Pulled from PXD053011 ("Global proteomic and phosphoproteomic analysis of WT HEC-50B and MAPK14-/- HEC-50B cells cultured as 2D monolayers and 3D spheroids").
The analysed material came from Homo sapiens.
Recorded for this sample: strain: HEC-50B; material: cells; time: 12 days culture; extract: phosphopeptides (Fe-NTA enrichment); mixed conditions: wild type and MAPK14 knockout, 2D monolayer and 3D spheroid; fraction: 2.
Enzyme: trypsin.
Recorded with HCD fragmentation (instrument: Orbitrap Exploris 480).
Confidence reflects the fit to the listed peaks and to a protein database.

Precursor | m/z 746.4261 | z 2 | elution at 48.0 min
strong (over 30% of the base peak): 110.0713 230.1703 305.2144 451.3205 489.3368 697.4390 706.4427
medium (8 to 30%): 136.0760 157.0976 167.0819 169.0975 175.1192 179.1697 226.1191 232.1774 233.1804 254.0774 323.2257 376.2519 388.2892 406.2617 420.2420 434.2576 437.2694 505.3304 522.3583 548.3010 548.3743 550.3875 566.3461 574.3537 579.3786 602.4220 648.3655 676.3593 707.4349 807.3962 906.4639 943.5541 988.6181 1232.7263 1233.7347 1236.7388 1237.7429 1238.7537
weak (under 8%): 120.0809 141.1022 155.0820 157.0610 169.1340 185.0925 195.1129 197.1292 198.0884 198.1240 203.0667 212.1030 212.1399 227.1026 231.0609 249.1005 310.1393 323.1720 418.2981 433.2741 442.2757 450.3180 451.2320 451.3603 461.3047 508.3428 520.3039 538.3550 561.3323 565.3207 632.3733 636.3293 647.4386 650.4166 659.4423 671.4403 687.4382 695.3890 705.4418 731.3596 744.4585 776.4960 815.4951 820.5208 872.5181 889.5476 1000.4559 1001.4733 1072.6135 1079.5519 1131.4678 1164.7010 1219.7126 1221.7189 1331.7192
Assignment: (tmtpro)-TVS(ph)LGAGAK(tmtpro) (0.99)
Mods: a TMTpro tag on the N-terminus, phosphorylation on S3 and a TMTpro tag on K9 | Calculated monoisotopic mass: 1490.8355 Da | Mass error: +1.4 ppm | Intensity explained: 30% | Bond coverage: 8 of 8 | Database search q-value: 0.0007 | Precursor neutral mass: 1490.838 Da | Residues the ladder does not order: none
Fragment ions: 451.32 (y1), 697.44 (p-98^2), 305.21 (tag ion), 406.26 (b1), 707.43 (y5), 574.35 (b3-98), 579.38 (y3), 505.33 (b2), 943.55 (b8-98), 522.36 (y2), 988.62 (y8-98), 815.50 (b6-98), 744.46 (b5-98), 889.55 (y7-98), 687.44 (b4-98), 650.42 (y4), 872.52 (b7-98), 820.52 (y6)